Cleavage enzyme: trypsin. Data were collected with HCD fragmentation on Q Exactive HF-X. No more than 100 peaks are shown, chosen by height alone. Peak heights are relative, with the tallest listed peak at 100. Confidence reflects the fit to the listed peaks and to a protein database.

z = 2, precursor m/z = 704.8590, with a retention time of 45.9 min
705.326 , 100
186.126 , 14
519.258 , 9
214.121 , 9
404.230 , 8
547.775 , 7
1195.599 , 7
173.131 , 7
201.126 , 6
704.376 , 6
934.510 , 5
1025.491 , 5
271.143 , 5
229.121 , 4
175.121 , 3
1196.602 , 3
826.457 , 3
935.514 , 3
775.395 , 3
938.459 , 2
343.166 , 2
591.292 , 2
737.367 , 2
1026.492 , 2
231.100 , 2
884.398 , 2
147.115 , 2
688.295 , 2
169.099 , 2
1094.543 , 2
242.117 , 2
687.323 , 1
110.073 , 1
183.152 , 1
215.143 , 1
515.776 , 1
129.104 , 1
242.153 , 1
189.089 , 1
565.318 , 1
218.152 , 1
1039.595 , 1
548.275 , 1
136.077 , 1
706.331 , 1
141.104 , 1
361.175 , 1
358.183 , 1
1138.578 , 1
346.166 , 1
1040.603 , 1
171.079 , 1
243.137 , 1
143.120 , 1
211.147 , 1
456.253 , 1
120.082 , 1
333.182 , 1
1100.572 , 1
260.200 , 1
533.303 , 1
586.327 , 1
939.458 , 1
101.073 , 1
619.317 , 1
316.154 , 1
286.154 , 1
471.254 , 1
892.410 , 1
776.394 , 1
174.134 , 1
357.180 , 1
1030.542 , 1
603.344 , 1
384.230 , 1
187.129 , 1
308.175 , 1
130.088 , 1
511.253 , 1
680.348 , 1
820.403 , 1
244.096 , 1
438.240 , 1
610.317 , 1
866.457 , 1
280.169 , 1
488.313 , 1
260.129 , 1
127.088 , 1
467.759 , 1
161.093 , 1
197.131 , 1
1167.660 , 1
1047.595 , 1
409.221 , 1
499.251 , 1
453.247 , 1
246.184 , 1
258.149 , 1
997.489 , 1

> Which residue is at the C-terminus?
Lysine (K)

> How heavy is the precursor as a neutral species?
Using (m/z − 1.00728) × 2, the mass is 1407.703 Da.

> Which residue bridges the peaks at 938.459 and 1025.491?
That is a gap of 87.032, so it matches serine (S) (residue mass 87.032).

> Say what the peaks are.
147.115 [y(1)]; 260.200 [y(2)]; 488.313 [y(4)]; 603.344 [y(5)]; 775.395 [y(7)]; 938.459 [y(8)]; 1025.491 [y(9)]; 1138.578 [y(10)]; 1195.599 [y(11)]; 214.121 [b(2)]; 271.143 [b(3)]; 384.230 [b(4)]; 129.104 [y(1)-H2O]; 130.088 [y(1)-NH3]; 453.247 [b(5)-H2O]; 186.126 [a(2)]; 258.149 [internal-GLS]; 136.077 [imm Y]; 187.129 [a(2) M+1]; 776.394 [y(7) M+1]; 939.458 [y(8) M+1]; 1026.492 [y(9) M+1]; 1196.602 [y(11) M+1]

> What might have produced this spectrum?
NVGLSYGDDEVLK, 0.99
Further peaks fit a co-eluting peptide: TSATLPINVSYNK/2 at m/z 704.39, with 189.089 [b(2)]; 260.129 [b(3)]; 361.175 [b(4)]; 934.510 [y(8)]; 1047.595 [y(9)]